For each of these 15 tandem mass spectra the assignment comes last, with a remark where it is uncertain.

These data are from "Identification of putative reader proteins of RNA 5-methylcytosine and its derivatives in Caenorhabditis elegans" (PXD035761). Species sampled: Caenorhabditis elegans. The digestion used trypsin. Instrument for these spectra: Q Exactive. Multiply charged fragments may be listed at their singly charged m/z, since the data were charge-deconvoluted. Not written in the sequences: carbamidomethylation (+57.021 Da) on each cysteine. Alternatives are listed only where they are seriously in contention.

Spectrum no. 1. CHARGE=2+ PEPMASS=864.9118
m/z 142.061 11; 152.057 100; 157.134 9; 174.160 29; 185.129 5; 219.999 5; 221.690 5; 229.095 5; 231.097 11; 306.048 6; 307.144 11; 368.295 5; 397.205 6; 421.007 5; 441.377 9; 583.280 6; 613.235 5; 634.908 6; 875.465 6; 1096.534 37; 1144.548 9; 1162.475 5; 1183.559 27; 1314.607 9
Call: ALTEMSPTDTVLYCK
Confidence in the match: 0.90
Theoretical neutral mass: 1727.8110 Da; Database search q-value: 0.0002; Order not fixed by the main ion series: A1-L2, T3-E4, P7-Y13, C14-K15
Explained peaks: {"307.14": "y2", "1096.53": "y9", "1183.56": "y10", "1314.61": "y11", "185.13": "b2", "397.21": "b4-18", "157.13": "a2"}

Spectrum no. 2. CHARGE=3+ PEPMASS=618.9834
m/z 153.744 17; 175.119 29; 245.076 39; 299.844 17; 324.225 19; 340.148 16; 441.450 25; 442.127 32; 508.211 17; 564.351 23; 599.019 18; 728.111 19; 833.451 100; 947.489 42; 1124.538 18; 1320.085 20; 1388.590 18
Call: EDLQATLHNPGDYLIR
Confidence in the match: 0.90
Theoretical neutral mass: 1853.9272 Da; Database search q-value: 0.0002; Order not fixed by the main ion series: E1-D2, L3-H8, P10-D12, Y13-I15
Explained peaks: {"175.12": "y1", "564.35": "y4", "833.45": "y7", "947.49": "y8", "245.08": "b2", "340.15": "b3-18"}

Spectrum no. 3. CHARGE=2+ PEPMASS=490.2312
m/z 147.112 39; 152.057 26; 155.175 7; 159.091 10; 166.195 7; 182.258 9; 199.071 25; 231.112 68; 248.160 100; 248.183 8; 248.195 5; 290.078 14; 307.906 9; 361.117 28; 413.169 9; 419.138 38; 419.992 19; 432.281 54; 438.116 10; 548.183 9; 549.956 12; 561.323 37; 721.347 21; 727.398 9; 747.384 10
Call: [Gln->pyro-Glu]-QFCEAITK
Confidence in the match: 0.99
Theoretical neutral mass: 978.4481 Da; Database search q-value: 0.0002; Order not fixed by the main ion series: Q1-F2, A5-I6
Explained peaks: {"147.11": "y1", "248.16": "y2", "432.28": "y4", "561.32": "y5", "721.35": "y6", "419.14": "b3", "548.18": "b4", "231.11": "a2", "290.08": "int. CE", "361.12": "int. CEA"}

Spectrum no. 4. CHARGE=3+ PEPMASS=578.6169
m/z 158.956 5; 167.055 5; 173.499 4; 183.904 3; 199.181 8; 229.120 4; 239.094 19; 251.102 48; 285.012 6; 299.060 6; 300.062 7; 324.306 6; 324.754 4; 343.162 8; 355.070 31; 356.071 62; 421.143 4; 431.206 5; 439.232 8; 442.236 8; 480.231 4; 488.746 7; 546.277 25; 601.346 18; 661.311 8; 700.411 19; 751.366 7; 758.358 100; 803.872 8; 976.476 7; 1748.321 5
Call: KDDRVSGFAPDGWQR
Confidence in the match: 0.60
Explained peaks: {"546.28": "y4", "661.31": "y5", "758.36": "y6", "976.48": "b9", "488.75": "b9^2", "480.23": "b9-17^2"}

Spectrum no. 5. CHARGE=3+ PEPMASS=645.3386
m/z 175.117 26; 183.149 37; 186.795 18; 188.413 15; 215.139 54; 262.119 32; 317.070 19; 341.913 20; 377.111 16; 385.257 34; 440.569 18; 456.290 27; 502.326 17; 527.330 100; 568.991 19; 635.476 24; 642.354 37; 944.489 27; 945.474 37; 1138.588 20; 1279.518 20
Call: ELFNYLPLSNTDAAPIR
Confidence in the match: 0.90
Theoretical neutral mass: 1932.9945 Da; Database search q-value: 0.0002; Order not fixed by the main ion series: E1-L8, S9-T11, P15-I16
Explained peaks: {"175.12": "y1", "385.26": "y3", "456.29": "y4", "527.33": "y5", "642.35": "y6", "944.49": "y9", "215.14": "a2", "262.12": "int. FN"}

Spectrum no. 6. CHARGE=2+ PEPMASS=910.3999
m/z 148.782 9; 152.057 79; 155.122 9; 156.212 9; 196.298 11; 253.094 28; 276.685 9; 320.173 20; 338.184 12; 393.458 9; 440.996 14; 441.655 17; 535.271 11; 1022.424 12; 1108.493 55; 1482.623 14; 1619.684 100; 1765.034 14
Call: SIHDQMSDEIETCVR
Confidence in the match: 0.90
Theoretical neutral mass: 1818.7876 Da; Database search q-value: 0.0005; Order not fixed by the main ion series: S1-I2, D4-M6, S7-E11, T12-R15
Explained peaks: {"535.27": "y4", "1108.49": "y9", "1482.62": "y12", "1619.68": "y13", "338.18": "b3", "320.17": "b3-18", "253.09": "int. HD"}

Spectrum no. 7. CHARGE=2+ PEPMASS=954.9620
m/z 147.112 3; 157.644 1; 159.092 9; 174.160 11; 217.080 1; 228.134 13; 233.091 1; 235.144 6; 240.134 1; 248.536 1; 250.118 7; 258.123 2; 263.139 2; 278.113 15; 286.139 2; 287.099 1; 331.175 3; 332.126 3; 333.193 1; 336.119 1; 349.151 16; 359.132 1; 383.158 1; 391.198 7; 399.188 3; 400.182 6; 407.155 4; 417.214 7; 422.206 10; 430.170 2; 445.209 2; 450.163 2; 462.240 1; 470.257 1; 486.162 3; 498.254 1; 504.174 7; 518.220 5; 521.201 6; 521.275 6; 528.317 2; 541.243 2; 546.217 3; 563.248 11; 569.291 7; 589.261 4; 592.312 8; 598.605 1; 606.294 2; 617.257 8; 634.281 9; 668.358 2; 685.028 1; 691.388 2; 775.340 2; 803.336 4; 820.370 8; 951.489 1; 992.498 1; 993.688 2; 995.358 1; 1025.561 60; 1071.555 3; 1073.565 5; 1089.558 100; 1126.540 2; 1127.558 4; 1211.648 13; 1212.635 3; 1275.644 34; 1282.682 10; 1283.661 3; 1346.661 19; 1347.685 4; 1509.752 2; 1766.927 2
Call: GDINYAWPTAEVAVM[Oxidation]GAK
Confidence in the match: 0.99
Theoretical neutral mass: 1907.9087 Da; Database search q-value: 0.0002; Order not fixed by the main ion series: G1-I3, T9-E11, M15-A17
Explained peaks: {"147.11": "y1", "422.21": "y4", "521.28": "y5", "592.31": "y6", "691.39": "y7", "992.50": "y10", "1089.56": "y11", "1275.64": "y12", "1346.66": "y13", "1509.75": "y14", "286.14": "b3", "400.18": "b4", "563.25": "b5", "634.28": "b6", "820.37": "b7", "528.32": "y6-64", "1025.56": "y11-64", "1071.56": "y11-18", "1211.65": "y12-64", "1282.68": "y13-64", "383.16": "b4-17", "546.22": "b5-17", "617.26": "b6-17", "803.34": "b7-17", "228.13": "int. IN", "250.12": "int. NY-28", "258.12": "int. AW", "278.11": "int. NY", "349.15": "int. NYA", "391.20": "int. INY", "399.19": "int. PTAE", "417.21": "int. VAVM[Oxidation]", "498.25": "int. PTAEV", "569.29": "int. PTAEVA", "159.09": "imm(W)"}

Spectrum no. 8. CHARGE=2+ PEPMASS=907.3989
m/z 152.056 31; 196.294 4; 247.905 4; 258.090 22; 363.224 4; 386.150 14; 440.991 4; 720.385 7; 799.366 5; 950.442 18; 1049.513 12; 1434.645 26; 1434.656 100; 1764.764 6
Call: DTYPCQVDDSSGLQTK
Confidence in the match: 0.90
Theoretical neutral mass: 1812.7836 Da; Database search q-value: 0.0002; Order not fixed by the main ion series: D1-T2, P4-Q6, S10-K16
Explained peaks: {"720.39": "y7", "950.44": "y9", "1049.51": "y10", "1434.66": "y13", "799.37": "y14^2", "258.09": "int. PC", "386.15": "int. PCQ"}

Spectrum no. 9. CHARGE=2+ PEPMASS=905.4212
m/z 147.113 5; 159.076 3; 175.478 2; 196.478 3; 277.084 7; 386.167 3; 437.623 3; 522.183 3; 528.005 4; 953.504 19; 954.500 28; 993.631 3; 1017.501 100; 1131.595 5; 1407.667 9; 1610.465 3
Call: SASSAM[Oxidation]ELPNEM[Oxidation]AQALK
Confidence in the match: 0.60
Explained peaks: {"147.11": "y1", "1017.50": "y9", "159.08": "b2", "953.50": "y9-64", "386.17": "b5-18", "277.08": "int. M[Oxidation]E"}

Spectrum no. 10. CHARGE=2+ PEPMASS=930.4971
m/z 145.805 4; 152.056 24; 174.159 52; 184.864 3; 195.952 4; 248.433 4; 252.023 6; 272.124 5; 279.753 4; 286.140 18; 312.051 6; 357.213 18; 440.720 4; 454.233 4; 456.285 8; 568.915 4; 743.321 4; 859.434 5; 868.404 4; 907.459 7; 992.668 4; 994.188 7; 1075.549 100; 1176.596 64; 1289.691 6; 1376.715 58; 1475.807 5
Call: LGDVVSITPAPNLSYGTR
Confidence in the match: 0.90
Theoretical neutral mass: 1858.9789 Da; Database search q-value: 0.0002; Order not fixed by the main ion series: L1-D3, P9-A10, P11-R18
Explained peaks: {"907.46": "y8", "1075.55": "y10", "1176.60": "y11", "1289.69": "y12", "1376.72": "y13", "1475.81": "y14", "286.14": "b3", "272.12": "int. GDV"}

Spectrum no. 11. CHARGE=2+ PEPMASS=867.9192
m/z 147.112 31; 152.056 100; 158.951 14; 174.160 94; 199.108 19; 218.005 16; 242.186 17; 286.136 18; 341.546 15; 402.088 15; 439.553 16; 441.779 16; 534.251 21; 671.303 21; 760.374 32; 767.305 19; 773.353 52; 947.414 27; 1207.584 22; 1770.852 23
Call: ESPTLFIEFHGSNEK
Confidence in the match: 0.90
Theoretical neutral mass: 1733.8261 Da; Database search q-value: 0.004; Order not fixed by the main ion series: E1-L5, F6-I7, E8-F9, G11-E14
Explained peaks: {"147.11": "y1", "534.25": "y5", "671.30": "y6", "947.41": "y8", "1207.58": "y10", "286.14": "a3"}

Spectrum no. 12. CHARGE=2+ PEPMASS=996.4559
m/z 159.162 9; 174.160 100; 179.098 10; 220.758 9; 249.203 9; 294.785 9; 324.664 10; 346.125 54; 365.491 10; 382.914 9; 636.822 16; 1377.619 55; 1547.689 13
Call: TEDVAVDSDDDDSILLNR
Confidence in the match: 0.60
Explained peaks: {"1377.62": "y12", "1547.69": "y14", "346.13": "b3"}

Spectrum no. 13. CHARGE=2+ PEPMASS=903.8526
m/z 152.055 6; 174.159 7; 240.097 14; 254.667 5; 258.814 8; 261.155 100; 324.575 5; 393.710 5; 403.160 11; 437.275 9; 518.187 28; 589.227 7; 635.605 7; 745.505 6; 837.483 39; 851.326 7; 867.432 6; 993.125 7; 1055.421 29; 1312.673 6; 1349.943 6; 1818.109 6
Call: [Gln->pyro-Glu]-QQYDAYGFDDDETEK
Confidence in the match: 0.90
Theoretical neutral mass: 1805.6904 Da; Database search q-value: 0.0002; Order not fixed by the main ion series: Q1-Q2, G7-F8, D9-K15
Explained peaks: {"851.33": "y7", "1055.42": "y9", "240.10": "b2", "403.16": "b3", "518.19": "b4", "589.23": "b5"}

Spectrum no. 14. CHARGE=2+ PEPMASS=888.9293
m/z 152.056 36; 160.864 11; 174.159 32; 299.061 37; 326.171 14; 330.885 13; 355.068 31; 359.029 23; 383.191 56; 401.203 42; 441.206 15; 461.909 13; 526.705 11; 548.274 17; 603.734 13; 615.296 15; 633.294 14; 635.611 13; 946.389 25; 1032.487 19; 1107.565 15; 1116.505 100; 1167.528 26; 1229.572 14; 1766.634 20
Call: [Acetyl]-SLTGFIGLGNM[Oxidation]GGHMAR
Confidence in the match: 0.50
Could also be: [Acetyl]-SLTGFIGLGNMGGHM[Oxidation]AR - 0.40
The site of the modification is ambiguous.
Explained peaks (first sequence): {"946.39": "y9", "1116.51": "y11", "1229.57": "y12", "615.30": "y12^2", "401.20": "b4", "548.27": "b5", "326.17": "b3-18", "383.19": "b4-18"}

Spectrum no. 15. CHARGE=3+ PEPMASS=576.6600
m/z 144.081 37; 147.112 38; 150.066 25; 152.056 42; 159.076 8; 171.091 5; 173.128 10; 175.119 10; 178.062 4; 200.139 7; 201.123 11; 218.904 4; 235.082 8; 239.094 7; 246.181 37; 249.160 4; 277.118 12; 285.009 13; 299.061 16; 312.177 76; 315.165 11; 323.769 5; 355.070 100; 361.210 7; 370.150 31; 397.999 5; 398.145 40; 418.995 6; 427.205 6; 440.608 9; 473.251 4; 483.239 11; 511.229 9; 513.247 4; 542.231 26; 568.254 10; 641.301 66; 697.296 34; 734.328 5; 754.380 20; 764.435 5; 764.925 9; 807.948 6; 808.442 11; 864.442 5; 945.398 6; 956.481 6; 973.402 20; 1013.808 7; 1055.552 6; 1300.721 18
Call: LSNIVDLARATNVDVK
Confidence in the match: 0.90
Theoretical neutral mass: 1726.9577 Da; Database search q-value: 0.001; Order not fixed by the main ion series: V5-V13
Explained peaks: {"147.11": "y1", "246.18": "y2", "361.21": "y3", "1300.72": "y12", "764.44": "y14^2", "807.95": "y15^2", "201.12": "b2", "315.17": "b3", "808.44": "b8-18", "173.13": "a2"}